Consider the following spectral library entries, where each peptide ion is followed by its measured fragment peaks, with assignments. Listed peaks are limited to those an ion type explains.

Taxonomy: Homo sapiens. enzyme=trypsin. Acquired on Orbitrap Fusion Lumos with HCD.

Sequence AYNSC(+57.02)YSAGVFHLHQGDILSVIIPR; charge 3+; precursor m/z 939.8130
```text
175.119 4008 y1+
207.113 9293 a2+
235.108 3455 b2+
272.171 4242 y2+
413.276 3910 int ILSV
684.443 3207 y6+
797.526 3085 y7+
872.997 3404 y15++
910.612 3330 y8+
951.044 2559 y17++
951.549 4045 y17++ iso1
986.557 2880 y18++
1030.081 6032 y19++
1082.660 7170 y10+
1111.612 6021 y20++
1191.622 3684 y21++
1210.715 6378 y11+
1235.142 3189 y22++
1235.646 5899 y22++ iso1
1347.778 10000 y12+
1460.859 4391 y13+
```
Match probability: 0.99